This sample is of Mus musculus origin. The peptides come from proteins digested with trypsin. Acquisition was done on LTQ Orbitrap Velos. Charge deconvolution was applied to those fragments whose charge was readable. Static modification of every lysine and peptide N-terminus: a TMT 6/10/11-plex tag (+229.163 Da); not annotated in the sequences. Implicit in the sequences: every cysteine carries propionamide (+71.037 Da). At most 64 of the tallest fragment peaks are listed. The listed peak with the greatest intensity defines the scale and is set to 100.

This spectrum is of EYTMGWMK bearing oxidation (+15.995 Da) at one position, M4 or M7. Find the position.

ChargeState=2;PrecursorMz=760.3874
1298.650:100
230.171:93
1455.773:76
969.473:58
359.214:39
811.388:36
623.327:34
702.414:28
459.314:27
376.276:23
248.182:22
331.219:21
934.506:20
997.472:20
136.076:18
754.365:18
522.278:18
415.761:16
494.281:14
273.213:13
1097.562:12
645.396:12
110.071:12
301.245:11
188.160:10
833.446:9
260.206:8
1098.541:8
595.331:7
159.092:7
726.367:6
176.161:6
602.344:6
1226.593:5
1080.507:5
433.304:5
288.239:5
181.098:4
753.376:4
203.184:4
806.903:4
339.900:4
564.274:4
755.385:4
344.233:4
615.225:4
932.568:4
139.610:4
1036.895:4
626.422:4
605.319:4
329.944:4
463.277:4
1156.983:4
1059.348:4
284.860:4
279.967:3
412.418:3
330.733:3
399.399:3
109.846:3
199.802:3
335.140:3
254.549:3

M7 bears the modification, and the peptide is EYTMGWM[Oxidation]K. Placement on M7 fits b4 at 754.365, b5 at 811.388 and b6 at 997.472; placement on M4 does not.

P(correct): 99%
Peak assignments:
136.076,immonium Y
159.092,immonium W
230.171,tag ion
331.219,a1
359.214,b1
376.276,y1
459.314,y2-CH4SO
494.281,a2
522.278,b2
595.331,a3
605.319,b3-H2O
623.327,b3
645.396,y3-CH4SO
702.414,y4-CH4SO
726.367,a4
754.365,b4
811.388,b5
934.506,y6-CH4SO
969.473,a6
997.472,b6
1080.507,b7-CH4SO
1097.562,y7-CH4SO